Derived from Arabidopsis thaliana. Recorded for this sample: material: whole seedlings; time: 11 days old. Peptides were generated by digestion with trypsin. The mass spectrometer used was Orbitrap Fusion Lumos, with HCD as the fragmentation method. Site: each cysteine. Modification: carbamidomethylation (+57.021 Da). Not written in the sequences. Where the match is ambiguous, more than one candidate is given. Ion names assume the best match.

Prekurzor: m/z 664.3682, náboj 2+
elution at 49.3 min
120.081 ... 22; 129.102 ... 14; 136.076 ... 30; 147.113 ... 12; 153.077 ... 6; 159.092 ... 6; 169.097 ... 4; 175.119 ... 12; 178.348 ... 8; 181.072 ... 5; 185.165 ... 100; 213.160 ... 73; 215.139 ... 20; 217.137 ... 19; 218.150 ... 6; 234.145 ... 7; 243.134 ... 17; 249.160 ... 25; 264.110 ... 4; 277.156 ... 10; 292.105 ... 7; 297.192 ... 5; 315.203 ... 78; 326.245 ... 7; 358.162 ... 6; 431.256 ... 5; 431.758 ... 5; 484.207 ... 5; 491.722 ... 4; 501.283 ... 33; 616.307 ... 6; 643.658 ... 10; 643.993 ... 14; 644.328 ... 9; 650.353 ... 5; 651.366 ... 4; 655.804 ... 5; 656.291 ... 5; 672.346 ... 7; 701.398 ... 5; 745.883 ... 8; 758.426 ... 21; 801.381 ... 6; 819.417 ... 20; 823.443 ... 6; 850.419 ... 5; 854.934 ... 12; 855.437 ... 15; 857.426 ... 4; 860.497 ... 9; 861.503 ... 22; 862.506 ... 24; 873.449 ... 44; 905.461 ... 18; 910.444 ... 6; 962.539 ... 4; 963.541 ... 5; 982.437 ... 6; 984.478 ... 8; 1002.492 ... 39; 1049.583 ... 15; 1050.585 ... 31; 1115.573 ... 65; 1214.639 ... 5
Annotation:
129.102 y1-18
147.113 y1
159.092 immonium W
169.097 int(PA)
185.165 a2
213.160 b2
215.139 int(LE-28)
218.150 y2
243.134 int(LE)
297.192 y3-18
315.203 y3
326.245 b3
358.162 int(LED)
501.283 y4
701.398 y6
758.426 y7
855.437 y8-18
873.449 y8
984.478 y9-18
1002.492 y9
1115.573 y10
1214.639 y11
Best hit: LVLEDGSIWPAK
Match probability: 99%
Could also be: nothing close
Precursor error: +2.6 ppm; Backbone bonds with an ion: 10 of 11; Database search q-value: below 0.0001